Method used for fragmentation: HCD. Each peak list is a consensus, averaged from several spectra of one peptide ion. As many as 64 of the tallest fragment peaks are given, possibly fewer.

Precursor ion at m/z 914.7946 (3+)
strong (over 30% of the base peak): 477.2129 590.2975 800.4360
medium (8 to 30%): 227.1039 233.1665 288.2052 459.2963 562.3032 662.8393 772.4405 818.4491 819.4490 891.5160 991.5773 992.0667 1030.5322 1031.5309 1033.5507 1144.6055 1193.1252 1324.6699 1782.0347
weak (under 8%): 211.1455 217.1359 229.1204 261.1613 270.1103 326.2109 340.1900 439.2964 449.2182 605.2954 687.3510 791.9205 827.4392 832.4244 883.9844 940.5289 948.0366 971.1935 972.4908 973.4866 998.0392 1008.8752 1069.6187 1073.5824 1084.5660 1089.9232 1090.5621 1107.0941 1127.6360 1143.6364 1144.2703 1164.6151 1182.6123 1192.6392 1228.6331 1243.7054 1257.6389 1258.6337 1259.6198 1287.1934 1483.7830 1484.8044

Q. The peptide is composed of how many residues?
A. Its length is 26 residues.

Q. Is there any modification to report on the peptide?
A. No, there is none to report.

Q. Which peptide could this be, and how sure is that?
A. EASAGNFADLLAHSDGLIKNISDDLR, confident

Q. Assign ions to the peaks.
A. 288.2052 [y2] | 605.2954 [y5] | 832.4244 [y7] | 1243.7054 [y11] | 791.9205 [y14^2+] | 827.4392 [y15^2+] | 883.9844 [y16^2+] | 940.5289 [y17^2+] | 998.0392 [y18^2+] | 1033.5507 [y19^2+] | 1107.0941 [y20^2+] | 1192.6392 [y22^2+] | 270.1103 [b3-18] | 1193.1252 [y22^2+ 13C]